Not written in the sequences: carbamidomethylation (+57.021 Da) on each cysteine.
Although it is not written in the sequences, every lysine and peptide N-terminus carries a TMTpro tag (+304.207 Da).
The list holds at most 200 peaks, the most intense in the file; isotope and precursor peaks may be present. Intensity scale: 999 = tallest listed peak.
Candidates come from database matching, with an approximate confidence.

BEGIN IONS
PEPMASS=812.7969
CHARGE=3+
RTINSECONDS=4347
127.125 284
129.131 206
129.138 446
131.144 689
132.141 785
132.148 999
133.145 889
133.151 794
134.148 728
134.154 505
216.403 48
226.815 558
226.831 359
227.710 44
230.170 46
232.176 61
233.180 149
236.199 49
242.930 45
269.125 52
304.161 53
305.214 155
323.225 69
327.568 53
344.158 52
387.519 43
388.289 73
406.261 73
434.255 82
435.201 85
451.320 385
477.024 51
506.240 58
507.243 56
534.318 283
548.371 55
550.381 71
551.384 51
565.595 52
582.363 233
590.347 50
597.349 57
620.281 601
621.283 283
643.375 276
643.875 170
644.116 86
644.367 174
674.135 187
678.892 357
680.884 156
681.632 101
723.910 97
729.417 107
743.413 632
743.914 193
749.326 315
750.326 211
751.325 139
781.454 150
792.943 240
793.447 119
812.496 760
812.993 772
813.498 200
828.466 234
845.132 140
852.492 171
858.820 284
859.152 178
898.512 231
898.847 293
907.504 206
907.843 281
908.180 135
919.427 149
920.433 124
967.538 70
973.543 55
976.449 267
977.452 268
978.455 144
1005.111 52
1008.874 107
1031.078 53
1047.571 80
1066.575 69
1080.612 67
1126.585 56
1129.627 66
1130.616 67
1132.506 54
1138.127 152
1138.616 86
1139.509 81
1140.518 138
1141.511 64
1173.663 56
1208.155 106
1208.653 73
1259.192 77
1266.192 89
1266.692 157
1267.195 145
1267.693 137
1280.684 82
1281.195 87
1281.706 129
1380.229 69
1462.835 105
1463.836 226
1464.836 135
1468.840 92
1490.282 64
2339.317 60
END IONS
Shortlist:
- KTNDFAAEVAAQMK (confidence 99%)
Calculated monoisotopic mass: 2435.3664 Da
Mass error: +1.0 ppm
Cleavages seen: 8 of 13
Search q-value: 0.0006
Source protein: Elongation factor Ts (tsf, P61331)
Residues: 293-306
Observed mass: 2435.369 Da
Order not fixed by the main ion series: K1-D4, F5-A6, A11-Q12
Fragment matches: 451.32 (y(1)) | 582.36 (y(2)) | 781.45 (y(4)) | 852.49 (y(5)) | 1080.61 (y(7)) | 534.32 (b(4)^2) | 643.38 (b(6)^2) | 678.89 (b(7)^2) | 743.41 (b(8)^2) | 792.94 (b(9)^2) | 828.47 (b(10)^2) | 305.21 (whole tag) | 127.13 (tag reporter) | 129.13 (tag reporter) | 129.14 (tag reporter) | 131.14 (tag reporter) | 132.14 (tag reporter) | 132.15 (tag reporter) | 133.15 (tag reporter) | 133.15 (tag reporter) | 134.15 (tag reporter) | 134.15 (tag reporter) | 643.88 (b(6)^2 M+1) | 743.91 (b(8)^2 M+1) | 793.45 (b(9)^2 M+1)

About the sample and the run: The sample originates from Bdellovibrio bacteriovorus HD100. Sample conditions: strain: HD100 and K-12 MG1655; material: cell pellet; genotype: wild type; medium: Ca/HEPES buffer. The protease used was trypsin. Instrument = Orbitrap Fusion Lumos.